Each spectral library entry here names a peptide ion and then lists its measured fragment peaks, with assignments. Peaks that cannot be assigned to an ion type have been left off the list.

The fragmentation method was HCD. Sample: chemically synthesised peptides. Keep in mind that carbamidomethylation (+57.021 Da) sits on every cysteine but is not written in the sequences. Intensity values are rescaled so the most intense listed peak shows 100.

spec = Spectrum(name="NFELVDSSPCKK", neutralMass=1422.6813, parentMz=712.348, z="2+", ms2={102.055: (6, "imm(E)"), 120.081: (19, "imm(F)"), 129.102: (7, "y1-H2O"), 130.086: (5, "y1-NH3"), 147.113: (8, "y1"), 215.139: (7, "internal EL-CO"), 234.123: (88, "a2"), 243.134: (7, "internal EL"), 245.092: (13, "b2-NH3"), 249.124: (3, "internal FE-CO"), 258.091: (9, "internal PC"), 262.118: (96, "b2"), 275.208: (6, "y2"), 277.118: (8, "internal FE"), 324.190: (2, "internal ELV-H2O"), 342.199: (2, "internal ELV"), 373.152: (3, "b3-H2O"), 374.135: (13, "b3-NH3"), 386.185: (30, "internal PCK"), 390.202: (6, "internal FEL"), 391.161: (100, "b3"), 435.238: (4, "y3"), 457.228: (3, "internal ELVD"), 473.217: (4, "internal SPCK"), 486.235: (3, "b4-H2O"), 487.220: (7, "b4-NH3"), 504.245: (26, "b4"), 517.271: (6, "y9++"), 532.291: (48, "y4"), 572.787: (10, "y10-H2O++"), 581.791: (10, "y10++"), 586.285: (3, "b5-NH3"), 603.320: (5, "b5"), 619.325: (15, "y5"), 655.323: (9, "y11++"), 703.344: (2, "parent-H2O++"), 703.839: (13, "parent-NH3++"), 706.353: (44, "y6"), 718.347: (2, "b6"), 803.367: (6, "y7-H2O"), 821.382: (85, "y7"), 902.443: (4, "y8-H2O"), 920.450: (83, "y8"), 1033.535: (66, "y9"), 1144.560: (11, "y10-H2O"), 1162.578: (53, "y10")})
ID confidence: high, 99%

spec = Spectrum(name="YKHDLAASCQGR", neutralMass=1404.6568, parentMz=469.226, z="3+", ms2={110.072: (22, "imm(H)"), 112.087: (4, "imm(R-NH3)"), 115.087: (6, "internal AA-CO"), 131.082: (4, "internal AS-CO"), 133.043: (11, "imm(C(cam))"), 136.076: (42, "imm(Y)"), 143.081: (4, "internal AA"), 158.092: (10, "y1-NH3"), 159.077: (4, "internal AS"), 175.119: (18, "y1"), 201.123: (7, "internal DL-CO"), 215.114: (4, "b3++"), 220.075: (3, "internal SC-CO"), 229.118: (4, "internal DL"), 232.141: (24, "y2"), 248.071: (9, "internal SC"), 252.106: (4, "y4-NH3++"), 253.093: (42, "internal HD"), 260.618: (8, "y4++"), 272.630: (7, "b4++"), 289.096: (9, "internal CQ"), 292.166: (7, "b2"), 304.133: (5, "y5++"), 329.172: (5, "b5++"), 343.172: (22, "y3-NH3"), 360.199: (46, "y3"), 364.689: (8, "b6++"), 366.177: (13, "internal HDL"), 381.189: (4, "internal KHD"), 400.209: (3, "b7++"), 411.214: (5, "b3-H2O"), 429.224: (5, "b3"), 437.214: (12, "internal HDLA"), 480.222: (3, "y9-H2O++"), 494.273: (4, "internal KHDL"), 503.204: (11, "y4-NH3"), 520.230: (57, "y4"), 526.247: (4, "b4-H2O"), 527.228: (3, "b4-NH3"), 544.251: (28, "b4"), 589.251: (7, "y5-H2O"), 590.238: (9, "y5-NH3"), 607.262: (100, "y5"), 629.341: (3, "a5"), 657.337: (6, "b5"), 660.290: (7, "y6-H2O"), 661.277: (5, "y6-NH3"), 678.299: (55, "y6"), 700.380: (2, "a6"), 711.349: (3, "b6-NH3"), 728.373: (9, "b6"), 731.328: (4, "y7-H2O"), 749.335: (20, "y7"), 799.410: (4, "b7"), 862.427: (5, "y8"), 977.451: (4, "y9")})
ID confidence: high, 99%

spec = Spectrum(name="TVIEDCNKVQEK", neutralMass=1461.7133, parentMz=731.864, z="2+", ms2={101.071: (5, "imm(Q)"), 102.055: (2, "imm(E)"), 129.102: (12, "y1-H2O"), 130.087: (6, "y1-NH3"), 133.043: (2, "imm(C(cam))"), 147.113: (8, "y1"), 173.128: (100, "a2"), 185.165: (3, "internal VI-CO"), 201.123: (56, "b2"), 213.160: (2, "internal VI"), 215.139: (9, "internal IE-CO"), 228.134: (1, "internal VQ"), 240.096: (1, "internal QE-H2O"), 243.133: (7, "internal IE"), 258.109: (2, "internal QE"), 258.144: (9, "y2-H2O"), 275.081: (2, "internal CN"), 276.065: (5, "internal DC"), 276.155: (6, "y2"), 314.206: (4, "b3"), 357.176: (2, "internal VQE"), 358.160: (5, "internal IED"), 386.203: (8, "y3-H2O"), 387.097: (3, "internal EDC-H2O"), 387.188: (11, "y3-NH3"), 390.106: (2, "internal DCN"), 403.177: (3, "internal CNK"), 404.213: (6, "y3"), 405.107: (1, "internal EDC"), 453.229: (3, "y7++"), 502.241: (4, "internal CNKV"), 503.284: (13, "y4"), 510.743: (5, "y8++"), 518.195: (3, "internal IEDC"), 566.259: (6, "y9-H2O++"), 575.264: (6, "y9++"), 631.376: (5, "y5"), 631.805: (6, "y10++"), 745.417: (3, "y6"), 905.450: (10, "y7"), 1003.446: (4, "y8-NH3"), 1020.482: (13, "y8"), 1131.512: (5, "y9-H2O"), 1149.521: (16, "y9"), 1245.568: (2, "y10-NH3"), 1262.603: (12, "y10")})
ID confidence: high, 99%